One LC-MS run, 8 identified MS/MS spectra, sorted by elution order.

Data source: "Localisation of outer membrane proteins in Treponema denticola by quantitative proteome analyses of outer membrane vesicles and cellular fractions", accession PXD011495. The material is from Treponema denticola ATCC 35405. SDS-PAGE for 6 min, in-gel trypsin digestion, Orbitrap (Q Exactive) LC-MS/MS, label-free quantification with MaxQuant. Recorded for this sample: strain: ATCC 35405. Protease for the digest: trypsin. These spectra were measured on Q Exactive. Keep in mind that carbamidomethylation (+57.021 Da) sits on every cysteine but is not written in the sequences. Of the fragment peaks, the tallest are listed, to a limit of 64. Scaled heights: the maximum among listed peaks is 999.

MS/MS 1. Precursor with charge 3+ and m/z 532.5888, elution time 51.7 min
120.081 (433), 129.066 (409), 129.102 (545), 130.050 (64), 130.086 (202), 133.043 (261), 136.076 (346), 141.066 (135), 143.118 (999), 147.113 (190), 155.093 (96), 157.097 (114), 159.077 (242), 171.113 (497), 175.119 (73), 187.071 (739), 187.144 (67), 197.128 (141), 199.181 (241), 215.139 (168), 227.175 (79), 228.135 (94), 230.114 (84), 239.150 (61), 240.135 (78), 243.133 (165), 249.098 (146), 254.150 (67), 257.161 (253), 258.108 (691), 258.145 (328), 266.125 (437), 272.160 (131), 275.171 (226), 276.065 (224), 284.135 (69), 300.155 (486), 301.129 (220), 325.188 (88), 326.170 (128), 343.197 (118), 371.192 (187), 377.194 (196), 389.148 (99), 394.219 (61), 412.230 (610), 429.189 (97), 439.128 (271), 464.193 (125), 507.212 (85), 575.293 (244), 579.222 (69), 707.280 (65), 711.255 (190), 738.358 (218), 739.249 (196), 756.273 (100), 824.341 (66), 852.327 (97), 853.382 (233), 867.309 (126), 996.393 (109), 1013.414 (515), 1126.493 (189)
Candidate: VAGELLCDYYHQK (0.99)
What each peak is:
120.081 433 unassigned
129.066 409 unassigned
129.102 545 y1-H2O
130.050 64 unassigned
130.086 202 y1-NH3
133.043 261 Imm-C(cam)
136.076 346 Imm-Y
141.066 135 unassigned
143.118 999 a2
147.113 190 y1
155.093 96 unassigned
157.097 114 unassigned
159.077 242 unassigned
171.113 497 b2
175.119 73 unassigned
187.071 739 unassigned
187.144 67 unassigned
197.128 141 unassigned
199.181 241 unassigned
215.139 168 unassigned
227.175 79 unassigned
228.135 94 b3
230.114 84 unassigned
239.150 61 unassigned
240.135 78 unassigned
243.133 165 unassigned
249.098 146 unassigned
254.150 67 unassigned
257.161 253 y2-H2O
258.108 691 internal-AGE
258.145 328 y2-NH3
266.125 437 unassigned
272.160 131 unassigned
275.171 226 y2
276.065 224 unassigned
284.135 69 unassigned
300.155 486 internal-GEL
301.129 220 unassigned
325.188 88 unassigned
326.170 128 unassigned
343.197 118 unassigned
371.192 187 internal-AGEL
377.194 196 unassigned
389.148 99 internal-LCD
394.219 61 y3-H2O
412.230 610 y3
429.189 97 internal-YHQ
439.128 271 internal-CDY
464.193 125 internal-YYH
507.212 85 y7++
575.293 244 y4
579.222 69 internal-DYYH
707.280 65 unassigned
711.255 190 unassigned
738.358 218 y5
739.249 196 unassigned
756.273 100 unassigned
824.341 66 unassigned
852.327 97 unassigned
853.382 233 y6
867.309 126 unassigned
996.393 109 y7-NH3
1013.414 515 y7
1126.493 189 y8

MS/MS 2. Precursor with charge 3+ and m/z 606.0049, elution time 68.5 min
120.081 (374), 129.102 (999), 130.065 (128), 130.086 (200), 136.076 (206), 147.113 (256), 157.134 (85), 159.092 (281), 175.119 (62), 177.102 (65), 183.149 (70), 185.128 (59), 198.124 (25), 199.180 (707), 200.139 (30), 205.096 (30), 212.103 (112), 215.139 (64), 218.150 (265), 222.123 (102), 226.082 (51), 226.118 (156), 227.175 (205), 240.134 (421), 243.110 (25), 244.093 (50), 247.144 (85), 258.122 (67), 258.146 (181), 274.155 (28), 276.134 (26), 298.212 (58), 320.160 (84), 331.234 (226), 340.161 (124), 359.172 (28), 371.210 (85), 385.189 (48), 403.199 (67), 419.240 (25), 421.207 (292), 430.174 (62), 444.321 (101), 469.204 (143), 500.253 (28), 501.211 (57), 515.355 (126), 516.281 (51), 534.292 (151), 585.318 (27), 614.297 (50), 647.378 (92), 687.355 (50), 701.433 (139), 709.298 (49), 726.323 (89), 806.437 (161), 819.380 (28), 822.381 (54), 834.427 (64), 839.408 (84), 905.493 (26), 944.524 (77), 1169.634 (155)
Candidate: LLEKYPQNEWALLAK (0.99)
What each peak is:
120.081 374 unassigned
129.102 999 y1-H2O
130.065 128 unassigned
130.086 200 y1-NH3
136.076 206 Imm-Y
147.113 256 y1
157.134 85 unassigned
159.092 281 Imm-W
175.119 62 unassigned
177.102 65 unassigned
183.149 70 unassigned
185.128 59 unassigned
198.124 25 unassigned
199.180 707 a2
200.139 30 y2-H2O
205.096 30 unassigned
212.103 112 unassigned
215.139 64 unassigned
218.150 265 y2
222.123 102 unassigned
226.082 51 unassigned
226.118 156 unassigned
227.175 205 b2
240.134 421 unassigned
243.110 25 unassigned
244.093 50 unassigned
247.144 85 unassigned
258.122 67 unassigned
258.146 181 unassigned
274.155 28 unassigned
276.134 26 unassigned
298.212 58 internal-ALL
320.160 84 unassigned
331.234 226 y3
340.161 124 internal-PQN
359.172 28 unassigned
371.210 85 internal-WAL
385.189 48 unassigned
403.199 67 internal-EKY-H2O
419.240 25 unassigned
421.207 292 internal-EKY
430.174 62 internal-NEW
444.321 101 y4
469.204 143 internal-PQNE
500.253 28 internal-EWAL
501.211 57 internal-NEWA
515.355 126 y5
516.281 51 unassigned
534.292 151 internal-LEKY
585.318 27 y10++
614.297 50 unassigned
647.378 92 b5
687.355 50 unassigned
701.433 139 y6
709.298 49 unassigned
726.323 89 internal-PQNEWA
806.437 161 unassigned
819.380 28 unassigned
822.381 54 unassigned
834.427 64 unassigned
839.408 84 unassigned
905.493 26 unassigned
944.524 77 y8
1169.634 155 y10

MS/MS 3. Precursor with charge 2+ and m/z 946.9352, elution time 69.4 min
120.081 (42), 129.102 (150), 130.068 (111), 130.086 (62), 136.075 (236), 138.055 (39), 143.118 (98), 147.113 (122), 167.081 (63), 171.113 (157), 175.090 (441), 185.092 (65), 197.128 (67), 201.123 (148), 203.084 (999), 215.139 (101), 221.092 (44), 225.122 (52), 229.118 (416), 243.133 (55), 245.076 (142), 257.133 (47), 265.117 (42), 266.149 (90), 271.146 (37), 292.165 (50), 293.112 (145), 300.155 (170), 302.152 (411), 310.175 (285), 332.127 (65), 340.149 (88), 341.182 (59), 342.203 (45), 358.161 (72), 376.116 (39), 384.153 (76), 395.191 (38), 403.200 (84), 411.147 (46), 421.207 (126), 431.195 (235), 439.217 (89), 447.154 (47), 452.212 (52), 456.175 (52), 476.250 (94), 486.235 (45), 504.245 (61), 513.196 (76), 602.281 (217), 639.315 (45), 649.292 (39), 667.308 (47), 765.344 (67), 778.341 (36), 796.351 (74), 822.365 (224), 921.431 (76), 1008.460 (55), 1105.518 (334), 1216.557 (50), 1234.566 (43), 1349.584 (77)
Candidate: MAVEIDEPSVGYYEYK (0.99)
What each peak is:
120.081 42 unassigned
129.102 150 y1-H2O
130.068 111 unassigned
130.086 62 y1-NH3
136.075 236 Imm-Y
138.055 39 unassigned
143.118 98 internal-AV-CO
147.113 122 y1
167.081 63 internal-PS-H2O
171.113 157 internal-AV
175.090 441 a2
185.092 65 internal-PS
197.128 67 unassigned
201.123 148 internal-VE-CO
203.084 999 b2
215.139 101 internal-EI-CO
221.092 44 internal-GY
225.122 52 internal-EI-H2O
229.118 416 internal-VE
243.133 55 internal-EI
245.076 142 internal-DE
257.133 47 unassigned
265.117 42 internal-YE-CO
266.149 90 unassigned
271.146 37 unassigned
292.165 50 y2-H2O
293.112 145 internal-YE
300.155 170 internal-AVE
302.152 411 b3
310.175 285 y2
332.127 65 unassigned
340.149 88 internal-EID-H2O
341.182 59 internal-PSVG
342.203 45 internal-VEI
358.161 72 internal-EID
376.116 39 unassigned
384.153 76 internal-GYY
395.191 38 unassigned
403.200 84 a4
411.147 46 unassigned
421.207 126 y3-H2O
431.195 235 b4
439.217 89 y3
447.154 47 unassigned
452.212 52 unassigned
456.175 52 internal-YYE
476.250 94 unassigned
486.235 45 unassigned
504.245 61 internal-PSVGY
513.196 76 internal-GYYE
602.281 217 y4
639.315 45 unassigned
649.292 39 unassigned
667.308 47 internal-PSVGYY
765.344 67 y5
778.341 36 unassigned
796.351 74 unassigned
822.365 224 y6
921.431 76 y7
1008.460 55 y8
1105.518 334 y9
1216.557 50 y10-H2O
1234.566 43 y10
1349.584 77 y11

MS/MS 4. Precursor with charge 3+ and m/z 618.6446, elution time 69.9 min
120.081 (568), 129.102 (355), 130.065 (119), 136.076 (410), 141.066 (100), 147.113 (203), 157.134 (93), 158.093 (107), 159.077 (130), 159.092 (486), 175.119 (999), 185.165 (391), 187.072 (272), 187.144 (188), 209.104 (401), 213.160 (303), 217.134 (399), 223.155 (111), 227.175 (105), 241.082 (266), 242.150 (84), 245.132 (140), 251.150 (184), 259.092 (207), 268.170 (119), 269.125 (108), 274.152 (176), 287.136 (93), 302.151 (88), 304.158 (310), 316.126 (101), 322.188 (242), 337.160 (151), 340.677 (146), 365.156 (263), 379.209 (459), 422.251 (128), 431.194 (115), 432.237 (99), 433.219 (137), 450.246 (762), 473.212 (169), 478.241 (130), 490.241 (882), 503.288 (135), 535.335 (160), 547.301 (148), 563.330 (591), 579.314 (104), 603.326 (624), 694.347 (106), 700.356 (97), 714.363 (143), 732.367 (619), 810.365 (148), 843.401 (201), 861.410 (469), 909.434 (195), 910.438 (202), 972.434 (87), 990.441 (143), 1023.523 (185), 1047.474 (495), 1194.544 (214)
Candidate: IQHALPFGEEELWER (0.99)
What each peak is:
120.081 568 Imm-F
129.102 355 unassigned
130.065 119 unassigned
136.076 410 unassigned
141.066 100 unassigned
147.113 203 unassigned
157.134 93 unassigned
158.093 107 y1-NH3
159.077 130 internal-GE-CO
159.092 486 Imm-W
175.119 999 y1
185.165 391 unassigned
187.072 272 internal-GE
187.144 188 unassigned
209.104 401 internal-HA
213.160 303 unassigned
217.134 399 unassigned
223.155 111 unassigned
227.175 105 unassigned
241.082 266 internal-EE-H2O
242.150 84 b2
245.132 140 unassigned
251.150 184 unassigned
259.092 207 internal-EE
268.170 119 unassigned
269.125 108 unassigned
274.152 176 unassigned
287.136 93 y2-NH3
302.151 88 internal-PFG
304.158 310 y2
316.126 101 unassigned
322.188 242 internal-HAL
337.160 151 internal-QHA
340.677 146 unassigned
365.156 263 unassigned
379.209 459 b3
422.251 128 a4
431.194 115 internal-PFGE
432.237 99 b4-H2O
433.219 137 b4-NH3
450.246 762 b4
473.212 169 y3-NH3
478.241 130 unassigned
490.241 882 y3
503.288 135 unassigned
535.335 160 a5
547.301 148 unassigned
563.330 591 b5
579.314 104 unassigned
603.326 624 y4
694.347 106 unassigned
700.356 97 unassigned
714.363 143 y5-H2O
732.367 619 y5
810.365 148 unassigned
843.401 201 y6-H2O
861.410 469 y6
909.434 195 unassigned
910.438 202 unassigned
972.434 87 y7-H2O
990.441 143 unassigned
1023.523 185 unassigned
1047.474 495 y8
1194.544 214 y9

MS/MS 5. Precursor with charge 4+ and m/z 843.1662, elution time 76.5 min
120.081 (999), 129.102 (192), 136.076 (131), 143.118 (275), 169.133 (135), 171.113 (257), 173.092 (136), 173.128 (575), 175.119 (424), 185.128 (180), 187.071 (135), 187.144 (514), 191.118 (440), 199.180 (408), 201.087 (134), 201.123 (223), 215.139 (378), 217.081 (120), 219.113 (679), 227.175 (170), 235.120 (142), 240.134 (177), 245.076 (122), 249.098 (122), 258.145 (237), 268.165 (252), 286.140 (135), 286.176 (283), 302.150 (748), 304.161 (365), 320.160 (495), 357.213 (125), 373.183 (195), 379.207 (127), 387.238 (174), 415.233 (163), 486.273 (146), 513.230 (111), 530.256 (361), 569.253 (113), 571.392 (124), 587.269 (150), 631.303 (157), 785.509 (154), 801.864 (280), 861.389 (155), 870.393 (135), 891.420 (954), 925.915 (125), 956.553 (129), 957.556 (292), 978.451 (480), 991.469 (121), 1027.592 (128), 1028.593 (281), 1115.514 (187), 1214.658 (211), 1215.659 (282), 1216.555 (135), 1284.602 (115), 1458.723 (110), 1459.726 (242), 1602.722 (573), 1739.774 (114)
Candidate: FATIAVSLGDAETLIQHPASMTHSPYTPEER (0.90)
What each peak is:
120.081 999 Imm-F
129.102 192 unassigned
136.076 131 Imm-Y
143.118 275 internal-AV-CO
169.133 135 unassigned
171.113 257 internal-AV
173.092 136 internal-AT
173.128 575 internal-SL-CO
175.119 424 y1
185.128 180 internal-IA
187.071 135 internal-DA
187.144 514 internal-TI-CO
191.118 440 a2
199.180 408 internal-LI-CO
201.087 134 internal-AE
201.123 223 internal-SL
215.139 378 internal-TI
217.081 120 unassigned
219.113 679 b2
227.175 170 internal-LI
235.120 142 internal-HP
240.134 177 internal-AVS-H2O
245.076 122 unassigned
249.098 122 unassigned
258.145 237 internal-AVS
268.165 252 internal-ATI-H2O
286.140 135 internal-LGD
286.176 283 internal-ATI
302.150 748 b3-H2O
304.161 365 y2
320.160 495 b3
357.213 125 internal-ATIA
373.183 195 unassigned
379.207 127 internal-IQH
387.238 174 unassigned
415.233 163 b4-H2O
486.273 146 b5-H2O
513.230 111 y4-NH3
530.256 361 y4
569.253 113 unassigned
571.392 124 unassigned
587.269 150 unassigned
631.303 157 y5
785.509 154 unassigned
801.864 280 y14++
861.389 155 y15-H2O++
870.393 135 y15++
891.420 954 y7
925.915 125 y16-NH3++
956.553 129 unassigned
957.556 292 unassigned
978.451 480 y8
991.469 121 unassigned
1027.592 128 unassigned
1028.593 281 unassigned
1115.514 187 y9
1214.658 211 unassigned
1215.659 282 unassigned
1216.555 135 y10
1284.602 115 unassigned
1458.723 110 unassigned
1459.726 242 unassigned
1602.722 573 y14
1739.774 114 y15

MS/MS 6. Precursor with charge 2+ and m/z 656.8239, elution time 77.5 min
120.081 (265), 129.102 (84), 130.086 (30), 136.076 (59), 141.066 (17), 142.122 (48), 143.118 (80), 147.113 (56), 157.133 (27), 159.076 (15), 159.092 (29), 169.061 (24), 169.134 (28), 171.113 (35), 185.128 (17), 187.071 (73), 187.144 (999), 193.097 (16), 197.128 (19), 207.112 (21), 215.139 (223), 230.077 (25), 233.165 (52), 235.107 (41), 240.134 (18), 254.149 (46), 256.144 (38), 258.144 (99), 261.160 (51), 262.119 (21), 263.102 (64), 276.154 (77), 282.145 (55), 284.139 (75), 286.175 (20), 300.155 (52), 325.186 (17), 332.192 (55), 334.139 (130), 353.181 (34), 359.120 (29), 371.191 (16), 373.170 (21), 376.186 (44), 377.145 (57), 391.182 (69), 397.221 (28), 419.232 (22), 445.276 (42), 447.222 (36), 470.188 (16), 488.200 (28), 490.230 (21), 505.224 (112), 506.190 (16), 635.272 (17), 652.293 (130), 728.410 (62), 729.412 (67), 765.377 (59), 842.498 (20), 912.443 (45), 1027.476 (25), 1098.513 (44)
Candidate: TLADFLFNDEK (0.99)
What each peak is:
120.081 265 Imm-F
129.102 84 y1-H2O
130.086 30 y1-NH3
136.076 59 unassigned
141.066 17 unassigned
142.122 48 unassigned
143.118 80 unassigned
147.113 56 y1
157.133 27 internal-LA-CO
159.076 15 unassigned
159.092 29 unassigned
169.061 24 unassigned
169.134 28 unassigned
171.113 35 unassigned
185.128 17 internal-LA
187.071 73 unassigned
187.144 999 a2
193.097 16 unassigned
197.128 19 b2-H2O
207.112 21 unassigned
215.139 223 b2
230.077 25 internal-ND
233.165 52 internal-FL-CO
235.107 41 internal-DF-CO
240.134 18 unassigned
254.149 46 unassigned
256.144 38 unassigned
258.144 99 y2-H2O
261.160 51 internal-FL
262.119 21 internal-FN
263.102 64 internal-DF
276.154 77 y2
282.145 55 unassigned
284.139 75 unassigned
286.175 20 b3
300.155 52 unassigned
325.186 17 unassigned
332.192 55 unassigned
334.139 130 internal-ADF
353.181 34 unassigned
359.120 29 internal-NDE
371.191 16 unassigned
373.170 21 y3-H2O
376.186 44 internal-DFL
377.145 57 internal-FND
391.182 69 y3
397.221 28 unassigned
419.232 22 unassigned
445.276 42 unassigned
447.222 36 internal-LADF
470.188 16 unassigned
488.200 28 y4-NH3
490.230 21 internal-LFND
505.224 112 y4
506.190 16 internal-FNDE
635.272 17 y5-NH3
652.293 130 y5
728.410 62 unassigned
729.412 67 unassigned
765.377 59 y6
842.498 20 unassigned
912.443 45 y7
1027.476 25 y8
1098.513 44 y9
Likely also present: EGIAVLPWIGQK (2+), giving b2 187.07, b3 300.16, y3 332.19, b4 371.19, y4 445.28, y6 728.41

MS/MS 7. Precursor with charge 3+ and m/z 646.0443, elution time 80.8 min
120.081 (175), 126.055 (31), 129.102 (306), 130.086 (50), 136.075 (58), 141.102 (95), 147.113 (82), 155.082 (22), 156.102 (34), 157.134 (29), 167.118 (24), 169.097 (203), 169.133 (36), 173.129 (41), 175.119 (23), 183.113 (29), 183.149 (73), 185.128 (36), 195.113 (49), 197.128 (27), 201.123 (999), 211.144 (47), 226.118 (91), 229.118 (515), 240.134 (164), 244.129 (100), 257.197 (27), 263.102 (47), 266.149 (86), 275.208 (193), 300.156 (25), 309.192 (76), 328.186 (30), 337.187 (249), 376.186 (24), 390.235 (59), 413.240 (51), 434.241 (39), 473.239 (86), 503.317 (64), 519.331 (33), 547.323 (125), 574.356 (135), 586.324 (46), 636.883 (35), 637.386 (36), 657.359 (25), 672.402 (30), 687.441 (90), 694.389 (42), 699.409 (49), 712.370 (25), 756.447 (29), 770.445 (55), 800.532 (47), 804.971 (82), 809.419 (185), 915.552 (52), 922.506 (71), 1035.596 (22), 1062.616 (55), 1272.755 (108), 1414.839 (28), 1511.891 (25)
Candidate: DIVPPAAPIFDLLALDKK (0.99)
What each peak is:
120.081 175 Imm-F
126.055 31 unassigned
129.102 306 y1-H2O
130.086 50 y1-NH3
136.075 58 unassigned
141.102 95 internal-PA-CO
147.113 82 y1
155.082 22 unassigned
156.102 34 unassigned
157.134 29 internal-LA-CO
167.118 24 internal-PP-CO
169.097 203 internal-PA
169.133 36 internal-VP-CO
173.129 41 unassigned
175.119 23 unassigned
183.113 29 unassigned
183.149 73 internal-PI-CO
185.128 36 internal-LA
195.113 49 internal-PP
197.128 27 internal-VP
201.123 999 a2
211.144 47 internal-PI
226.118 91 unassigned
229.118 515 b2
240.134 164 internal-PAA
244.129 100 internal-DK
257.197 27 y2-H2O
263.102 47 internal-FD
266.149 86 internal-PPA
275.208 193 y2
300.156 25 internal-ALD
309.192 76 unassigned
328.186 30 b3
337.187 249 internal-PPAA
376.186 24 internal-IFD
390.235 59 y3
413.240 51 internal-DLLA
434.241 39 internal-PPAAP
473.239 86 internal-PIFD
503.317 64 y4
519.331 33 unassigned
547.323 125 internal-PPAAPI
574.356 135 y5
586.324 46 internal-PIFDL
636.883 35 y11++
637.386 36 y11++ isotope
657.359 25 unassigned
672.402 30 y12++
687.441 90 y6
694.389 42 unassigned
699.409 49 y13-NH3++
712.370 25 unassigned
756.447 29 y14++
770.445 55 unassigned
800.532 47 y7
804.971 82 y15++
809.419 185 unassigned
915.552 52 y8
922.506 71 unassigned
1035.596 22 unassigned
1062.616 55 y9
1272.755 108 y11
1414.839 28 y13
1511.891 25 y14

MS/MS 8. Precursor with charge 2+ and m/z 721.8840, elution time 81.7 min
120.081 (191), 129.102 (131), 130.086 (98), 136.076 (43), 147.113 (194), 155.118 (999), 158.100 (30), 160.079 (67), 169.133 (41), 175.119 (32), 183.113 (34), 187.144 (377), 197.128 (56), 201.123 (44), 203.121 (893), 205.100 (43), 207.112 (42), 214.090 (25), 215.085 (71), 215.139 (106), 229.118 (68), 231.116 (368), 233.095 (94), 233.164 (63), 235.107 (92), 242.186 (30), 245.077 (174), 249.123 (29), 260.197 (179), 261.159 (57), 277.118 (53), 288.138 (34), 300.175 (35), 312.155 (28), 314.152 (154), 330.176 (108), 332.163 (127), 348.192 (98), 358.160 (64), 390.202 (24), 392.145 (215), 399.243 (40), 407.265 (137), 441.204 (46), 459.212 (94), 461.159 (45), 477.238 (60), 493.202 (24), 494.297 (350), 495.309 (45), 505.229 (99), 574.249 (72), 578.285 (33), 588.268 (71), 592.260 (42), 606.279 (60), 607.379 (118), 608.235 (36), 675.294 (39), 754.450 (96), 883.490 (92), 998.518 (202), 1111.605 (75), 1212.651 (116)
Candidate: VMTLDEFISFLK (0.99)
What each peak is:
120.081 191 Imm-F
129.102 131 y1-H2O
130.086 98 y1-NH3
136.076 43 unassigned
147.113 194 y1
155.118 999 unassigned
158.100 30 unassigned
160.079 67 unassigned
169.133 41 unassigned
175.119 32 unassigned
183.113 34 internal-IS-H2O
187.144 377 internal-TL-CO
197.128 56 internal-TL-H2O
201.123 44 internal-IS
203.121 893 a2
205.100 43 internal-MT-CO
207.112 42 internal-SF-CO
214.090 25 unassigned
215.085 71 internal-MT-H2O
215.139 106 internal-TL
229.118 68 internal-LD
231.116 368 b2
233.095 94 internal-MT
233.164 63 internal-FI-CO
235.107 92 internal-SF
242.186 30 y2-H2O
245.077 174 internal-DE
249.123 29 internal-EF-CO
260.197 179 y2
261.159 57 internal-FI
277.118 53 internal-EF
288.138 34 unassigned
300.175 35 unassigned
312.155 28 unassigned
314.152 154 b3-H2O
330.176 108 unassigned
332.163 127 b3
348.192 98 internal-FIS
358.160 64 internal-LDE
390.202 24 internal-EFI
392.145 215 internal-DEF
399.243 40 unassigned
407.265 137 y3
441.204 46 unassigned
459.212 94 unassigned
461.159 45 unassigned
477.238 60 unassigned
493.202 24 unassigned
494.297 350 y4
495.309 45 unassigned
505.229 99 internal-LDEF
574.249 72 unassigned
578.285 33 unassigned
588.268 71 unassigned
592.260 42 unassigned
606.279 60 unassigned
607.379 118 y5
608.235 36 unassigned
675.294 39 unassigned
754.450 96 y6
883.490 92 y7
998.518 202 y8
1111.605 75 y9
1212.651 116 y10